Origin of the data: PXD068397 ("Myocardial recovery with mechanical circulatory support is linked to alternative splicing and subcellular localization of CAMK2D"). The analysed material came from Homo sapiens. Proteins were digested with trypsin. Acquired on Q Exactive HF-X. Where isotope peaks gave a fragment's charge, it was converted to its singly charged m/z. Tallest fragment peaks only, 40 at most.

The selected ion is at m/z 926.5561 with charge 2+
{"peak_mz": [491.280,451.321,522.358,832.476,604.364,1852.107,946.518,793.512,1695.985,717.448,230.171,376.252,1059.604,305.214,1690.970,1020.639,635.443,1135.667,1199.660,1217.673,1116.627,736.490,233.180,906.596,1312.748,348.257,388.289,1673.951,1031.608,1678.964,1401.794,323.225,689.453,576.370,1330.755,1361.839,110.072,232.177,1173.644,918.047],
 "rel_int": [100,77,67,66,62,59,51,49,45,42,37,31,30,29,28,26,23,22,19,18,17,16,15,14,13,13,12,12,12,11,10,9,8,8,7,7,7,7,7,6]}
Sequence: [TMTpro]-ADLIN[Deamidated]NLGTIAK[TMTpro] (confidence 0.99)
Chemical formula: C70[13C]14H144N16[15N]4O25 | Calculated mass: 1851.0963 Da | Error: +0.7 ppm | Bonds covered: 11 of 11 | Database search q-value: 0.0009 | Measured neutral mass: 1851.098 Da
Matched peaks: 305.214 [whole tag], 348.257 [a1], 376.252 [b1], 451.321 [y1], 491.280 [b2], 522.358 [y2], 576.370 [a3], 604.364 [b3], 635.443 [y3], 689.453 [a4], 717.448 [b4], 736.490 [y4], 793.512 [y5], 832.476 [b5], 906.596 [y6], 918.047 [prec-NH3++], 946.518 [b6], 1020.639 [y7], 1031.608 [a7], 1059.604 [b7], 1116.627 [b8], 1135.667 [y8], 1199.660 [b9-H2O], 1217.673 [b9], 1312.748 [b10-H2O], 1330.755 [b10], 1361.839 [y10], 1401.794 [b11], 1852.107 [prec]